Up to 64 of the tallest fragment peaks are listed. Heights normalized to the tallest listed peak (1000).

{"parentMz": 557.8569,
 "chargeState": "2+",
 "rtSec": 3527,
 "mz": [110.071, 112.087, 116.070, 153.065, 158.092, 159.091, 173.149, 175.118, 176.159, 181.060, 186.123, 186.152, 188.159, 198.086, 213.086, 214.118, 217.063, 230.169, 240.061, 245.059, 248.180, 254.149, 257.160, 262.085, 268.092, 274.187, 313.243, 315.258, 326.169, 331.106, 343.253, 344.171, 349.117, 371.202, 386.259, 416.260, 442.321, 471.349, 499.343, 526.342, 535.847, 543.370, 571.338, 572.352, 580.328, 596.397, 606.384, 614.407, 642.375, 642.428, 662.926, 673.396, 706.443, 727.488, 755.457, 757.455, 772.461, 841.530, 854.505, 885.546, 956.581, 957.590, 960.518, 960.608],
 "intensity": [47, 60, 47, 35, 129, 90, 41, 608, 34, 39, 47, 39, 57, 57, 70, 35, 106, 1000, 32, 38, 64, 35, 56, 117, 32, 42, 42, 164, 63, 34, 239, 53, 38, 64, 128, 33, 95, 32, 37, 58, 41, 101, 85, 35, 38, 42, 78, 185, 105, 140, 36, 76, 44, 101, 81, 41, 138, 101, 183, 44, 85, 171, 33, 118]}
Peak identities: Imm-R-NH3 at 112.087, y1-NH3 at 158.092, y1 at 175.118, tag ion at 230.169, y2-NH3 at 257.160, y2 at 274.187, a1 at 315.258, b1 at 343.253, y3-NH3 at 371.202, b2 at 442.321, b3 at 543.370, y5 at 572.352, b4-H2O at 596.397, b4 at 614.407, y6 at 673.396, b5 at 727.488, y7 at 772.461, b6 at 841.530
Proposed peptide: [TMT6plex]-IVTALNVR
Assignment confidence: 99%
Modified residues: a TMT 6/10/11-plex tag on the N-terminus | Precursor mass error: -7.2 ppm | Intensity explained: 53% | Bond coverage: 7 of 7 | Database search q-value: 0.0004 | Source protein: WD repeat-containing protein 46 (Wdr46, Q9Z0H1) | Observed mass: 1113.699 Da | Stretches of unproven order: none

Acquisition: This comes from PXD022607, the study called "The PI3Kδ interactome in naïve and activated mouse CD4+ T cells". Sample organism: Mus musculus. Sample conditions: material: CD4+ T cell blasts; extract: streptavidin affinity purification; mixed: p110δ-AviTag vs control pull-down, unstimulated vs TCR-stimulated. Digestion: trypsin. Acquired on Q Exactive Plus with HCD.